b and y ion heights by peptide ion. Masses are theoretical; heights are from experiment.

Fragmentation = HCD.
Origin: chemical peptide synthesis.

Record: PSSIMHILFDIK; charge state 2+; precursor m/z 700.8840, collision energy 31
mz 1303.7079; intensity 17; ann y11
mz 1254.6552; intensity 9; ann b11
mz 1216.6758; intensity 16; ann y10
mz 1141.5710; intensity 62; ann b10
mz 1129.6438; intensity 11; ann y9
mz 1026.5441; intensity 11; ann b9
mz 1016.5598; intensity 46; ann y8
mz 885.5193; intensity 50; ann y7
mz 879.4757; intensity 21; ann b8
mz 766.3916; intensity 39; ann b7
mz 748.4603; intensity 24; ann y6
mz 653.3076; intensity 39; ann b6
mz 652.3575; intensity 24; ann y11^2+
mz 635.3763; intensity 31; ann y5
mz 608.8416; intensity 17; ann y10^2+
mz 571.2892; intensity 27; ann b10^2+
mz 565.3256; intensity 3; ann y9^2+
mz 522.2922; intensity 21; ann y4
mz 516.2487; intensity 7; ann b5
mz 508.7835; intensity 6; ann y8^2+
mz 443.2633; intensity 6; ann y7^2+
mz 440.2415; intensity 10; ann b8^2+
mz 385.2082; intensity 19; ann b4
mz 383.6995; intensity 5; ann b7^2+
mz 375.2238; intensity 14; ann y3
mz 272.1241; intensity 26; ann b3
mz 260.1969; intensity 100; ann y2
mz 185.0921; intensity 16; ann b2
mz 147.1128; intensity 43; ann y1

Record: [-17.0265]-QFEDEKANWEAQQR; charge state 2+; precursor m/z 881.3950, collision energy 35
mz 1374.6396; intensity 5; ann y11
mz 1259.6127; intensity 4; ann y10
mz 1130.5702; intensity 19; ann y9
mz 1002.4752; intensity 100; ann y8
mz 945.3948; intensity 7; ann b8
mz 931.4380; intensity 68; ann y7
mz 831.3519; intensity 17; ann b7
mz 817.3951; intensity 42; ann y6
mz 760.3148; intensity 1; ann b6
mz 687.8235; intensity 3; ann y11^2+
mz 632.2198; intensity 4; ann b5
mz 631.3158; intensity 45; ann y5
mz 630.3100; intensity 8; ann y10^2+
mz 565.7887; intensity 21; ann y9^2+
mz 503.1772; intensity 28; ann b4
mz 502.2732; intensity 55; ann y4
mz 431.2361; intensity 18; ann y3
mz 388.1503; intensity 24; ann b3
mz 303.1775; intensity 15; ann y2
mz 259.1077; intensity 29; ann b2
mz 175.1190; intensity 25; ann y1

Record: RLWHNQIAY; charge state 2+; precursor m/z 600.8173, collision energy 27
mz 1019.5533; intensity 2; ann b8
mz 948.5162; intensity 5; ann b7
mz 931.4421; intensity 1; ann y7
mz 835.4322; intensity 9; ann b6
mz 745.3628; intensity 2; ann y6
mz 707.3736; intensity 7; ann b5
mz 593.3307; intensity 10; ann b4
mz 510.2803; intensity 62; ann b8^2+
mz 494.2609; intensity 1; ann y4
mz 474.7617; intensity 64; ann b7^2+
mz 456.2718; intensity 4; ann b3
mz 418.2197; intensity 100; ann b6^2+
mz 366.2024; intensity 2; ann y3
mz 354.1904; intensity 6; ann b5^2+
mz 270.1924; intensity 2; ann b2
mz 253.1183; intensity 5; ann y2
mz 182.0812; intensity 4; ann y1

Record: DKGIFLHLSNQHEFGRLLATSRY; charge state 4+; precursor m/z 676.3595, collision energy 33
mz 1145.0980; intensity 2; ann y19^2+
mz 1071.5638; intensity 5; ann y18^2+
mz 1015.0217; intensity 28; ann y17^2+
mz 946.4923; intensity 56; ann y16^2+
mz 889.9503; intensity 88; ann y15^2+
mz 846.4343; intensity 20; ann y14^2+
mz 823.4672; intensity 3; ann y7
mz 820.4363; intensity 100; ann y21^3+
mz 811.4461; intensity 9; ann b7
mz 801.4291; intensity 11; ann y20^3+
mz 789.4128; intensity 14; ann y13^2+
mz 763.7344; intensity 62; ann y19^3+
mz 726.3920; intensity 11; ann b19^3+
mz 725.3835; intensity 38; ann y12^2+
mz 714.7116; intensity 22; ann y18^3+
mz 710.3832; intensity 6; ann y6
mz 695.8649; intensity 3; ann b12^2+
mz 677.0169; intensity 78; ann y17^3+
mz 674.3872; intensity 11; ann b6
mz 656.8541; intensity 36; ann y11^2+
mz 631.3306; intensity 22; ann y16^3+
mz 627.3355; intensity 6; ann b11^2+
mz 597.2991; intensity 8; ann y5
mz 593.6359; intensity 11; ann y15^3+
mz 592.3328; intensity 27; ann y10^2+
mz 564.6252; intensity 2; ann y14^3+
mz 563.3062; intensity 3; ann b10^2+
mz 561.3031; intensity 6; ann b5
mz 526.2620; intensity 3; ann y4
mz 518.7985; intensity 5; ann y9^2+
mz 506.2847; intensity 3; ann b9^2+
mz 483.9247; intensity 9; ann y12^3+
mz 462.7687; intensity 5; ann b8^2+
mz 414.2347; intensity 11; ann b4
mz 406.2267; intensity 17; ann b7^2+
mz 338.1823; intensity 2; ann y2
mz 301.1506; intensity 16; ann b3
mz 244.1292; intensity 28; ann b2
mz 182.0812; intensity 12; ann y1

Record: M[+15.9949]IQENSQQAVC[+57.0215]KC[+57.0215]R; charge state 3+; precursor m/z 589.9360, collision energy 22
mz 810.8827; intensity 7; ann y13^2+
mz 754.3406; intensity 100; ann y12^2+
mz 690.3113; intensity 32; ann y11^2+
mz 625.7900; intensity 14; ann y10^2+
mz 568.7686; intensity 7; ann y9^2+
mz 389.1853; intensity 7; ann b3
mz 261.1267; intensity 14; ann b2

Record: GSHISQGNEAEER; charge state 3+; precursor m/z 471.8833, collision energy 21
mz 910.4013; intensity 5; ann b9
mz 804.3483; intensity 8; ann y7
mz 781.3588; intensity 13; ann b8
mz 747.3268; intensity 8; ann y6
mz 667.3158; intensity 17; ann b7
mz 635.2946; intensity 2; ann y11^2+
mz 633.2839; intensity 40; ann y5
mz 610.2944; intensity 13; ann b6
mz 510.2231; intensity 2; ann y9^2+
mz 504.2412; intensity 95; ann y4
mz 491.2229; intensity 7; ann b10^2+
mz 482.2358; intensity 9; ann b5
mz 466.7070; intensity 1; ann y8^2+
mz 455.7043; intensity 46; ann b9^2+
mz 433.2041; intensity 100; ann y3
mz 402.6778; intensity 3; ann y7^2+
mz 395.2037; intensity 10; ann b4
mz 391.1830; intensity 18; ann b8^2+
mz 374.1670; intensity 19; ann y6^2+
mz 334.1616; intensity 4; ann b7^2+
mz 317.1456; intensity 4; ann y5^2+
mz 305.6508; intensity 4; ann b6^2+
mz 304.1616; intensity 29; ann y2
mz 282.1197; intensity 6; ann b3
mz 252.6243; intensity 7; ann y4^2+
mz 217.1057; intensity 2; ann y3^2+
mz 175.1190; intensity 7; ann y1

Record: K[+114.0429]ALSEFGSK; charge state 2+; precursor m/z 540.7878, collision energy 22
mz 934.4629; intensity 7; ann b8
mz 847.4308; intensity 4; ann b7
mz 838.4305; intensity 22; ann y8
mz 790.4094; intensity 7; ann b6
mz 767.3934; intensity 100; ann y7
mz 654.3093; intensity 49; ann y6
mz 643.3409; intensity 15; ann b5
mz 567.2773; intensity 8; ann y5
mz 514.2984; intensity 6; ann b4
mz 438.2347; intensity 20; ann y4
mz 427.2664; intensity 39; ann b3
mz 314.1823; intensity 48; ann b2
mz 291.1663; intensity 12; ann y3
mz 234.1448; intensity 5; ann y2
mz 147.1128; intensity 6; ann y1

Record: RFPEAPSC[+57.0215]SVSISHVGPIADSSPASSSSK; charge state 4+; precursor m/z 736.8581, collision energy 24
mz 1290.6172; intensity 2; ann y14
mz 1172.5579; intensity 2; ann y24^2+
mz 1141.5471; intensity 11; ann b22^2+
mz 1124.0315; intensity 7; ann y23^2+
mz 1098.0311; intensity 4; ann b21^2+
mz 1080.5155; intensity 2; ann y22^2+
mz 1054.5151; intensity 13; ann b20^2+
mz 1032.4568; intensity 13; ann b9
mz 1023.4589; intensity 13; ann y11
mz 1000.5002; intensity 13; ann y21^2+
mz 997.0016; intensity 18; ann b19^2+
mz 961.4831; intensity 33; ann b18^2+
mz 956.9842; intensity 13; ann y20^2+
mz 952.4218; intensity 20; ann y10
mz 945.4247; intensity 4; ann b8
mz 933.4399; intensity 7; ann b28^3+
mz 907.4500; intensity 53; ann y19^2+
mz 863.9340; intensity 11; ann y18^2+
mz 856.4147; intensity 42; ann b16^2+
mz 837.3948; intensity 18; ann y9
mz 827.9039; intensity 16; ann b15^2+
mz 807.3919; intensity 7; ann y17^2+
mz 805.7201; intensity 2; ann y25^3+
mz 785.3940; intensity 9; ann b7
mz 782.0410; intensity 9; ann y24^3+
mz 778.3698; intensity 9; ann b14^2+
mz 750.3629; intensity 24; ann y8
mz 749.6901; intensity 2; ann y23^3+
mz 732.3565; intensity 13; ann b21^3+
mz 709.8403; intensity 7; ann b13^2+
mz 665.0035; intensity 7; ann b19^3+
mz 663.3308; intensity 100; ann y7
mz 617.3015; intensity 4; ann y13^2+
mz 609.7822; intensity 11; ann b11^2+
mz 603.6298; intensity 4; ann b17^3+
mz 601.3093; intensity 36; ann b5
mz 566.2780; intensity 16; ann y6
mz 552.2717; intensity 2; ann b15^3+
mz 530.2722; intensity 4; ann b4
mz 516.7320; intensity 13; ann b9^2+
mz 495.2409; intensity 4; ann y5
mz 473.2160; intensity 4; ann b8^2+
mz 408.2089; intensity 2; ann y4
mz 393.2007; intensity 2; ann b7^2+
mz 375.6851; intensity 7; ann y8^2+
mz 349.6847; intensity 7; ann b6^2+
mz 332.1690; intensity 42; ann y7^2+
mz 304.1768; intensity 4; ann b2
mz 147.1128; intensity 4; ann y1

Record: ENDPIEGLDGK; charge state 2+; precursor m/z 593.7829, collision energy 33
mz 1057.5160; intensity 2; ann y10
mz 943.4731; intensity 22; ann y9
mz 828.4462; intensity 100; ann y8
mz 731.3934; intensity 35; ann y7
mz 618.3093; intensity 82; ann y6
mz 569.2566; intensity 2; ann b5
mz 489.2667; intensity 78; ann y5
mz 432.2453; intensity 9; ann y4
mz 414.7267; intensity 50; ann y8^2+
mz 359.1198; intensity 9; ann b3
mz 319.1612; intensity 35; ann y3
mz 244.0928; intensity 9; ann b2
mz 204.1343; intensity 47; ann y2
mz 147.1128; intensity 6; ann y1

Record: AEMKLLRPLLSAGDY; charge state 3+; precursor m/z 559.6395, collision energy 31
mz 1165.7125; intensity 4; ann b10
mz 1052.6285; intensity 2; ann b9
mz 842.4917; intensity 6; ann b7
mz 748.4187; intensity 55; ann b14^2+
mz 690.9052; intensity 11; ann b13^2+
mz 686.3906; intensity 3; ann b6
mz 662.3945; intensity 9; ann b12^2+
mz 626.8759; intensity 15; ann b11^2+
mz 583.3599; intensity 15; ann b10^2+
mz 573.3065; intensity 7; ann b5
mz 526.8179; intensity 6; ann b9^2+
mz 460.2224; intensity 2; ann b4
mz 421.7495; intensity 3; ann b7^2+
mz 354.1296; intensity 2; ann y3
mz 332.1275; intensity 4; ann b3
mz 297.1081; intensity 18; ann y2
mz 201.0870; intensity 18; ann b2
mz 182.0812; intensity 100; ann y1

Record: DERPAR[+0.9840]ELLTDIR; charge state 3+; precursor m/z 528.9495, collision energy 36
mz 968.4796; intensity 3; ann b8
mz 859.4883; intensity 7; ann y7
mz 855.3955; intensity 14; ann b7
mz 730.4457; intensity 12; ann y6
mz 726.3529; intensity 5; ann b6
mz 617.3617; intensity 39; ann y5
mz 569.2678; intensity 11; ann b5
mz 504.2776; intensity 37; ann y4
mz 428.2014; intensity 1; ann b7^2+
mz 403.2299; intensity 9; ann y3
mz 401.1779; intensity 11; ann b3
mz 363.6801; intensity 2; ann b6^2+
mz 288.2030; intensity 100; ann y2
mz 245.0768; intensity 3; ann b2
mz 175.1190; intensity 10; ann y1

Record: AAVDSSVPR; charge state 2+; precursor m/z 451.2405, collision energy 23
mz 830.4366; intensity 2; ann y8
mz 759.3995; intensity 33; ann y7
mz 660.3311; intensity 100; ann y6
mz 630.3093; intensity 2; ann b7
mz 545.3042; intensity 49; ann y5
mz 531.2409; intensity 2; ann b6
mz 458.2722; intensity 20; ann y4
mz 444.2089; intensity 4; ann b5
mz 415.7220; intensity 5; ann y8^2+
mz 380.2034; intensity 33; ann y7^2+
mz 371.2401; intensity 7; ann y3
mz 357.1768; intensity 11; ann b4
mz 272.1717; intensity 18; ann y2
mz 242.1499; intensity 19; ann b3
mz 175.1190; intensity 1; ann y1
mz 143.0815; intensity 26; ann b2

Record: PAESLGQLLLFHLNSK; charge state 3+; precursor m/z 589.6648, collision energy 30
mz 1269.7313; intensity 15; ann y11
mz 1212.7100; intensity 5; ann y10
mz 1084.6514; intensity 25; ann y9
mz 1022.5881; intensity 5; ann b10
mz 971.5673; intensity 58; ann y8
mz 909.5040; intensity 17; ann b9
mz 858.4832; intensity 100; ann y7
mz 835.4672; intensity 41; ann y15^2+
mz 810.9409; intensity 1; ann b15^2+
mz 799.9487; intensity 36; ann y14^2+
mz 796.4199; intensity 58; ann b8
mz 767.4248; intensity 3; ann b14^2+
mz 745.3992; intensity 100; ann y6
mz 735.4274; intensity 29; ann y13^2+
mz 691.9114; intensity 17; ann y12^2+
mz 683.3359; intensity 66; ann b7
mz 653.8613; intensity 5; ann b12^2+
mz 635.3693; intensity 35; ann y11^2+
mz 606.8586; intensity 4; ann y10^2+
mz 598.3307; intensity 77; ann y5
mz 555.2773; intensity 8; ann b6
mz 542.8293; intensity 11; ann y9^2+
mz 498.2558; intensity 19; ann b5
mz 486.2873; intensity 16; ann y8^2+
mz 461.2718; intensity 39; ann y4
mz 429.7452; intensity 19; ann y7^2+
mz 385.1718; intensity 20; ann b4
mz 373.2032; intensity 20; ann y6^2+
mz 348.1878; intensity 30; ann y3
mz 299.6690; intensity 14; ann y5^2+
mz 298.1397; intensity 42; ann b3
mz 234.1448; intensity 16; ann y2
mz 169.0972; intensity 64; ann b2
mz 147.1128; intensity 13; ann y1